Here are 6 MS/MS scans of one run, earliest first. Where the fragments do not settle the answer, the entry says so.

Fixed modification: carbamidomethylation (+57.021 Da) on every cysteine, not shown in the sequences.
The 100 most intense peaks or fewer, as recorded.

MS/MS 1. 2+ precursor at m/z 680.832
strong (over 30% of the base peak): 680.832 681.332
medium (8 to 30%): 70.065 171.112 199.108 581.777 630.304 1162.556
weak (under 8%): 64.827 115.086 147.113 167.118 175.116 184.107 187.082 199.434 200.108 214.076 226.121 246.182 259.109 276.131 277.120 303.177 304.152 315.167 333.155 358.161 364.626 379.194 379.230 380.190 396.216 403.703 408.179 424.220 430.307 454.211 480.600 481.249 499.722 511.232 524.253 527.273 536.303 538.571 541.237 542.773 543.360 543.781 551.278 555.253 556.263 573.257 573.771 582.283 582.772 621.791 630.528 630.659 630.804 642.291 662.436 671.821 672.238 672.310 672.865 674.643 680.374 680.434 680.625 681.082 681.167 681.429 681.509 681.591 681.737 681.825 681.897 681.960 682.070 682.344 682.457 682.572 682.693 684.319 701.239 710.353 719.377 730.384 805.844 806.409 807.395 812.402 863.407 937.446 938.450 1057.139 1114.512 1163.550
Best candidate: TPPQMSPAATMTK
Certainty: 99%
Share of listed intensity explained: 72%
Backbone bonds with an ion: 8 of 12
Precursor neutral mass: 1359.649 Da
Peak identities: 680.832 parent(2+), 681.332 parent(2+) 13C, 630.304 y12(2+), 171.112 a2, 70.065 imm(P), 581.777 y11(2+), 199.108 b2, 1162.556 y11, 937.446 y9, 379.194 y3, 630.804 y12(2+) 13C, 582.283 y11(2+) 13C, 1163.550 y11 13C, 671.821 parent-18(2+), 719.377 y7, 424.220 b4, 555.253 b5, 147.113 y1, 863.407 b9-18, 938.450 y9 13C, 806.409 y8, 642.291 b6, 403.703 y8(2+), 672.310 parent-17(2+), 573.257 y11-17(2+), 524.253 y10-18(2+), 551.278 y5, 454.211 int PPQM, 621.791 y12-17(2+)

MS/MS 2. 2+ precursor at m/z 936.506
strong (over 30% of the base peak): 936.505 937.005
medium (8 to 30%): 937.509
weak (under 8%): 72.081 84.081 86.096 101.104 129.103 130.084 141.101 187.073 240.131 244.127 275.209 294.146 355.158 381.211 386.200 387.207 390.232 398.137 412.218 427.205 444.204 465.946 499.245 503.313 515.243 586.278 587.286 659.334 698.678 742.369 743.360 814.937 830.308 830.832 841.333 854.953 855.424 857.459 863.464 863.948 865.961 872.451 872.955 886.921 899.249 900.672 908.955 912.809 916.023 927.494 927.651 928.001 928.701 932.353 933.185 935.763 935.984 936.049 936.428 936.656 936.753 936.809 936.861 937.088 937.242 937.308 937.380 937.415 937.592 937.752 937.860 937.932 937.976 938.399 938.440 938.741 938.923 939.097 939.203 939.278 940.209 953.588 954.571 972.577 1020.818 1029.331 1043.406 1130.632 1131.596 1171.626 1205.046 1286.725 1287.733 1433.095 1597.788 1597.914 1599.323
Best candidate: KDAEAAGVGTPLSTAIDKK
Certainty: 99%
Share of listed intensity explained: 40%
Backbone bonds with an ion: 11 of 18
Organism: Equus caballus
Precursor neutral mass: 1870.997 Da
Peak identities: 936.505 parent(2+), 275.209 y2, 586.278 b6, 1130.632 y11, 129.103 y1-18, 499.245 b11(2+), 444.204 b4, 244.127 b2, 72.081 imm(V), 927.494 parent-18(2+), 872.451 y18(2+), 742.369 b8, 1286.725 y13, 872.955 y18(2+) 13C, 928.001 parent-18(2+) 13C, 84.081 imm(K-17), 515.243 b5, 86.096 imm(L/I), 503.313 y4, 130.084 y1-17, 863.948 y18-17(2+), 587.286 b6 13C, 1597.788 b17, 1287.733 y13 13C, 972.577 y9, 390.232 y3, 814.937 y17(2+)

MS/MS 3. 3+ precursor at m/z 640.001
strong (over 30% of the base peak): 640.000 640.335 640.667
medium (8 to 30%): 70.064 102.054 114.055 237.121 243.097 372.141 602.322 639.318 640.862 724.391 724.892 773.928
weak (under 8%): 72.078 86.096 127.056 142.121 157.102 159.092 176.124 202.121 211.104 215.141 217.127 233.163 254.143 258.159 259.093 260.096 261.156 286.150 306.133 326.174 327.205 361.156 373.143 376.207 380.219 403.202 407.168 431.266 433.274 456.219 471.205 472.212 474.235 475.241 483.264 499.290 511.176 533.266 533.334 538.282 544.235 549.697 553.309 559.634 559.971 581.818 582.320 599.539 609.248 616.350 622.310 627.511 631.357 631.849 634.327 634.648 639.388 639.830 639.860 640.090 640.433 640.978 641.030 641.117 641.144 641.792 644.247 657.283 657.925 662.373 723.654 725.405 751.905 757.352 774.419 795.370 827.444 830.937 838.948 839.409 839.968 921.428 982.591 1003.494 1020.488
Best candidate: [Acetyl]-AEEVWVGTWRPHRPR
Certainty: 99%
Share of listed intensity explained: 55%
Backbone bonds with an ion: 8 of 14
Organism: Equus caballus
Precursor neutral mass: 1916.981 Da
Peak identities: 640.335 parent(3+) 13C, 640.000 parent(3+), 640.667 parent(3+) 13C2, 724.892 y11(2+) 13C, 372.141 b3, 114.055 b1, 243.097 b2, 724.391 y11(2+), 773.928 y12(2+), 102.054 imm(E), 70.064 imm(P), 631.357 y10(2+), 581.818 y9(2+), 657.283 b5, 471.205 b4, 373.143 b3 13C, 634.327 parent-17(3+), 72.078 imm(V), 582.320 y9(2+) 13C, 553.309 y8(2+), 544.235 int EEVW, 662.373 y5, 159.092 imm(W), 472.212 b4 13C, 795.370 b7-18

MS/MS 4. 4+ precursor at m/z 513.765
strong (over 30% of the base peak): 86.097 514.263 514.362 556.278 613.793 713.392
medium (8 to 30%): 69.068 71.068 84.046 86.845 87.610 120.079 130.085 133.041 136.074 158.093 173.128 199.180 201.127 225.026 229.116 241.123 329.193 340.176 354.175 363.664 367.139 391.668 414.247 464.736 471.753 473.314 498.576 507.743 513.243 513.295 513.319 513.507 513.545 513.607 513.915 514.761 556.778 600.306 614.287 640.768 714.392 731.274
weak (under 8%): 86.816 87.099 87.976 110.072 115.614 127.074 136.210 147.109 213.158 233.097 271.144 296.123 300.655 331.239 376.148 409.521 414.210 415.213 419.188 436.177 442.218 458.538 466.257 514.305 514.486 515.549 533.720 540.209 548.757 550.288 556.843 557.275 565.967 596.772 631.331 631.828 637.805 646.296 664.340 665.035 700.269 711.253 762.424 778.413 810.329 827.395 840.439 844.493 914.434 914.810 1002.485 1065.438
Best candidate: LRNSELIDPSFQWHGPR
Certainty: 99%
Share of listed intensity explained: 31%
Backbone bonds with an ion: 7 of 16
Organism: Equus caballus
Precursor neutral mass: 2051.031 Da
Peak identities: 86.097 imm(L/I), 613.793 y10(2+), 713.392 b6, 556.278 y9(2+), 600.306 b5, 714.392 b6 13C, 329.193 y3, 158.093 y1-17, 507.743 y8(2+), 556.778 y9(2+) 13C, 120.079 imm(F), 557.275 y9(2+) 13C2, 110.072 imm(H), 646.296 int PSFQW, 87.099 imm(L/I) 13C, 409.521 y10(3+), 466.257 y4, 300.655 b5(2+)

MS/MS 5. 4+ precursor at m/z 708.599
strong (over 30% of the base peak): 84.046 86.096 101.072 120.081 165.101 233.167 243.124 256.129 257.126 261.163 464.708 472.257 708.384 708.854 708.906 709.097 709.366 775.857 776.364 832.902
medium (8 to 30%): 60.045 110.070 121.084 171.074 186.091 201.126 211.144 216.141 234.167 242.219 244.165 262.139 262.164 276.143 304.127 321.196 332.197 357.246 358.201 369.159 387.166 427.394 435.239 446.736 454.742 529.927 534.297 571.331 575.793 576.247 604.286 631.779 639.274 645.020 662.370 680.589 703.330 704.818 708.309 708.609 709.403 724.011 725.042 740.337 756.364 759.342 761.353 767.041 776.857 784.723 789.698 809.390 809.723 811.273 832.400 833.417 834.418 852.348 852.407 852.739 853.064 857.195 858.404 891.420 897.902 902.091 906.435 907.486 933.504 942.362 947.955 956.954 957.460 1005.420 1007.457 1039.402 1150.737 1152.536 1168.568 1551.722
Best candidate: LFQQQQFTFIAALEHCRENAHDK
Certainty: 90%
Share of listed intensity explained: 23%
Backbone bonds with an ion: 6 of 22
Organism: Equus caballus
Precursor neutral mass: 2830.367 Da
Peak identities: 233.167 a2, 120.081 imm(F), 86.096 imm(L/I), 775.857 y13(2+), 776.364 y13(2+) 13C, 110.070 imm(H), 262.139 y2, 121.084 imm(F) 13C, 704.818 y11(2+), 639.274 y10-18(2+), 1168.568 b9, 604.286 y15(3+), 832.400 y14(2+), 332.197 int FIA, 756.364 b6-17, 740.337 y12(2+)

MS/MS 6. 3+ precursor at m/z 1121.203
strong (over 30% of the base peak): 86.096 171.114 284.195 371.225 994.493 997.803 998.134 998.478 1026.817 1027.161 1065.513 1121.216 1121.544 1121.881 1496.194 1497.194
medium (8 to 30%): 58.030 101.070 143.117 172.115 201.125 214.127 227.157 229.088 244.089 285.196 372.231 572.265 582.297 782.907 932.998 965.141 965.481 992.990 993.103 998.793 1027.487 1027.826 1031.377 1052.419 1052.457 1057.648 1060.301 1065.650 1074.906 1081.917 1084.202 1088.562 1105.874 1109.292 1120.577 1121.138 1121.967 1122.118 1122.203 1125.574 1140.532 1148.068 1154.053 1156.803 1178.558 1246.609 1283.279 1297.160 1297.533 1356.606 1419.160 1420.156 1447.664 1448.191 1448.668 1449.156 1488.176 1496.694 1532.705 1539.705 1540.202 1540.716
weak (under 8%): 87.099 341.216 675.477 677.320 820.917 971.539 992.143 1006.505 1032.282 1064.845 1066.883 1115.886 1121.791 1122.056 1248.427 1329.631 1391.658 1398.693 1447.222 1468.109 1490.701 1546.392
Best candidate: no reliable match
Precursor neutral mass: 3360.587 Da

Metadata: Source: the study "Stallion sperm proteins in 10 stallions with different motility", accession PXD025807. organism=Equus caballus. Sample details: material: spermatozoa; method: reversed-phase UHPLC, positive ESI, Q-TOF, auto MS/MS, label-free. Proteins were proteolysed with trypsin. The technique used to fragment the peptides was CID.